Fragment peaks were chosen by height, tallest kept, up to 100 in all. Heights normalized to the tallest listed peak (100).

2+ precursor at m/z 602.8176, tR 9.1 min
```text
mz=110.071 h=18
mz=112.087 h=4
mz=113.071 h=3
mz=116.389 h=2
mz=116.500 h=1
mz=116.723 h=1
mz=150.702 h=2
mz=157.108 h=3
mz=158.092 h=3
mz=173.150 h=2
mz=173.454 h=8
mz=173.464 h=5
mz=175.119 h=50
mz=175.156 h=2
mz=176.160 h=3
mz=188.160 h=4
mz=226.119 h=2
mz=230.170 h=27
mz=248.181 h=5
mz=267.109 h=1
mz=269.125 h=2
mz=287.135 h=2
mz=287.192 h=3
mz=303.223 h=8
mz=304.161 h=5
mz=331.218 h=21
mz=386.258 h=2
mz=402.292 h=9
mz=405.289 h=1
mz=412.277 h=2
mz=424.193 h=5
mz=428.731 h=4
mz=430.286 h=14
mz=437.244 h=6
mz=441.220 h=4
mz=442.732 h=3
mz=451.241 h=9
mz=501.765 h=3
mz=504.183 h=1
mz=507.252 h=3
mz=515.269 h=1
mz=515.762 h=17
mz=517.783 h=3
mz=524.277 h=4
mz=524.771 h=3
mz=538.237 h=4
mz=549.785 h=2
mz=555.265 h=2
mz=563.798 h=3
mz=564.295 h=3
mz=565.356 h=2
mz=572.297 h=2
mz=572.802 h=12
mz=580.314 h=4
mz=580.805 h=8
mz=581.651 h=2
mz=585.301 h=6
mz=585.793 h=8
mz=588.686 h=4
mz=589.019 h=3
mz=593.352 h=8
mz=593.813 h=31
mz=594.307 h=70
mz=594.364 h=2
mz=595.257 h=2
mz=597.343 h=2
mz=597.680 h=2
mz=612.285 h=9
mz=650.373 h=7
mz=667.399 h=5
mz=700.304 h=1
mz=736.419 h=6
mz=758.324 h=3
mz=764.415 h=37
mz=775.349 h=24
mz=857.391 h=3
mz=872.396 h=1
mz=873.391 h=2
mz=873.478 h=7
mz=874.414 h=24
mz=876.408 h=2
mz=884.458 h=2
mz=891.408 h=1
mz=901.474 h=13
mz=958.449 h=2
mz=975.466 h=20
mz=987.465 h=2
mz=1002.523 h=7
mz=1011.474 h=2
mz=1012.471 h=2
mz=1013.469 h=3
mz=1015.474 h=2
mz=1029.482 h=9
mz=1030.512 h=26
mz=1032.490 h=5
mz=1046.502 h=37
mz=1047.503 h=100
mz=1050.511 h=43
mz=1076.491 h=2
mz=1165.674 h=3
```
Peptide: [TMT6plex]-TVYGNHER [high, 99%]
Modifications: a TMT 6/10/11-plex tag on the N-terminus | Molecular formula: C49[13C]4H82N15[15N]O16 | Calculated monoisotopic mass: 1203.6199 Da | Matched intensity: 56% | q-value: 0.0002 | From protein: Acetyl-coenzyme A synthetase, cytoplasmic (ACSS2, Q9NR19) | Location: 528-535 | Residues whose order the peaks leave open: none
Identified fragments: imm H = 110.071 | imm R-NH3 = 112.087 | y1-H2O = 157.108 | y1-NH3 = 158.092 | y1 = 175.119 | whole tag = 230.170 | internal-HE = 267.109 | y2-NH3 = 287.135 | a1 = 303.223 | y2 = 304.161 | b1 = 331.218 | a2 = 402.292 | b2-H2O = 412.277 | y3-NH3 = 424.193 | b2 = 430.286 | y3 = 441.220 | b6-NH3++ = 442.732 | b6++ = 451.241 | b7-NH3++ = 507.252 | b7++ = 515.762 | y4-NH3 = 538.237 | y4 = 555.265 | a3 = 565.356 | b3 = 593.352 | precursor-H2O++ = 593.813 | precursor-NH3++ = 594.307 | y5-NH3 = 595.257 | y5 = 612.285 | b4 = 650.373 | a5 = 736.419 | y6-NH3 = 758.324 | b5 = 764.415 | y6 = 775.349 | y7-NH3 = 857.391 | a6 = 873.478 | y7 = 874.414 | b6 = 901.474 | a7 = 1002.523 | b7 = 1030.512

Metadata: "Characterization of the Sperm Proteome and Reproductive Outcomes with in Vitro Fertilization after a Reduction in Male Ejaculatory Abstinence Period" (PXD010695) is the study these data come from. Sample species: Homo sapiens. Experimental condition: material: sperm from semen; clinical group: normal. The proteins had been digested by trypsin. Measured on Orbitrap Fusion (HCD).